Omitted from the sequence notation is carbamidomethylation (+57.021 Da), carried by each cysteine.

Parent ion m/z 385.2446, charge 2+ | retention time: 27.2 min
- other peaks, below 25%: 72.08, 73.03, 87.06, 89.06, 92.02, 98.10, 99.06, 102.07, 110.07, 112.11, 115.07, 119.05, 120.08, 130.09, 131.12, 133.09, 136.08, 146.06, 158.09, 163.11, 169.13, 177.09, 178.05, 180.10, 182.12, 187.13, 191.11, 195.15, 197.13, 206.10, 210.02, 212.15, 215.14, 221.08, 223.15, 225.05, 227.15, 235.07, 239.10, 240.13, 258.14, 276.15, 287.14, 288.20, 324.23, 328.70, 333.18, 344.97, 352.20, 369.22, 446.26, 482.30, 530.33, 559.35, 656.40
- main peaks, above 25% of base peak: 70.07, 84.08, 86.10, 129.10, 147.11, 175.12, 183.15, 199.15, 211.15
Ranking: {"LPLLGEK": 0.50, "LPILGEK": 0.50}
Mass alone cannot separate the I and L versions.
Neutral mass: 768.475 Da
Ion assignments (first sequence): immonium P = 70.07 | immonium L/I = 86.10 | y1-18 = 129.10 | y1-17 = 130.09 | y1 = 147.11 | a2 = 183.15 | b2 = 211.15 | y2-18 = 258.14 | y2 = 276.15 | b3 = 324.23 | y6^2 = 328.70 | y3 = 333.18 | y4 = 446.26 | y5 = 559.35 | y6 = 656.40

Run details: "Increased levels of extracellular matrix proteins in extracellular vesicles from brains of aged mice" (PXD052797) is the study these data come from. The origin of the sample is Mus musculus. The digest was prepared with trypsin. Acquisition instrument: Q Exactive HF.